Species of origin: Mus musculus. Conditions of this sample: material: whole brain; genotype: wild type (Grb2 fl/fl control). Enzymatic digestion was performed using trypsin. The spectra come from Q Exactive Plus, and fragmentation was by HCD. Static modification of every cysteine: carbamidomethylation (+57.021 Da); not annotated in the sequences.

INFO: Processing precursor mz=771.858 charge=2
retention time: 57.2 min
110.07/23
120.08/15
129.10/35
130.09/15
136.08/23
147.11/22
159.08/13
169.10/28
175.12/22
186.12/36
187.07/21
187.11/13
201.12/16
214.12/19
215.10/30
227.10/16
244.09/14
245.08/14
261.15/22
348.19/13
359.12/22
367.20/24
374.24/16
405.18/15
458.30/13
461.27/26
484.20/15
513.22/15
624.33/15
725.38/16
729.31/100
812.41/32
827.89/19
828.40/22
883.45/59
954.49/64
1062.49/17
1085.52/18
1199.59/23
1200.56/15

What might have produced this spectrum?
1. VDENMAASTYSLNK, confident, 99%

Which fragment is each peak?
954.49 [y9], 883.45 [y8], 129.10 [y1-H2O], 812.41 [y7], 215.10 [b2], 461.27 [y4], 136.08 [imm Y], 359.12 [internal DEN], 147.11 [y1], 261.15 [y2], 1085.52 [y10], 374.24 [y3], 725.38 [y6], 201.12 [internal SL], 130.09 [y1-NH3], 624.33 [y5], 244.09 [internal EN], 245.08 [internal DE], 159.08 [internal AS], 187.11 [a2]